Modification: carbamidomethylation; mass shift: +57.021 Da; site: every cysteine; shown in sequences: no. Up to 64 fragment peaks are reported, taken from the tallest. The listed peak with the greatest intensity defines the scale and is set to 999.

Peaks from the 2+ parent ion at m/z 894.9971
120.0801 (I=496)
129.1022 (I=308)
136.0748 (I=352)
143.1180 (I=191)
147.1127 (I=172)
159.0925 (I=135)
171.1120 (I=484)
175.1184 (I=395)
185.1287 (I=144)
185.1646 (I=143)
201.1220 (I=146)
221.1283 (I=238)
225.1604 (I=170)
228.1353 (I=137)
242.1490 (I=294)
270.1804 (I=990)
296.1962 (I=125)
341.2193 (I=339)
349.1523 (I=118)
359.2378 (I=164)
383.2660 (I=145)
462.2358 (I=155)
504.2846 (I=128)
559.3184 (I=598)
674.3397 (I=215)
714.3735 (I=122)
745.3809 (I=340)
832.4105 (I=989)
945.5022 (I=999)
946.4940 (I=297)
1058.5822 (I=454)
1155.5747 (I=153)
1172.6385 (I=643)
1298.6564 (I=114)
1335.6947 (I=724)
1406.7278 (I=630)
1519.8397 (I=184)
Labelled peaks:
ion	m/z
y(1)	175.12
y(3)	359.24
y(5)	559.32
y(6)	674.34
y(7)	745.38
y(8)	832.41
y(9)	945.50
y(10)	1058.58
y(11)	1172.64
y(12)	1335.69
y(13)	1406.73
y(14)	1519.84
b(2)	171.11
b(3)	270.18
b(4)	383.27
b(7)-NH3	714.37
a(2)	143.12
internal-IA	185.13
internal-LS	201.12
internal-NL	228.14
internal-NLL	341.22
internal-AYN	349.15
internal-IAYN	462.24
imm Y	136.07
What it could be: {"GLVIAYNLLSADAELAR": "near certain"}
Precursor mass error: +0.8 ppm
Explained intensity: 78%
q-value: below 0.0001
Order taken from the database: G1-L2, A13-E14, L15-A16

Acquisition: Biological source: Rattus norvegicus. Cleavage enzyme: trypsin. Spectra were acquired on Q Exactive.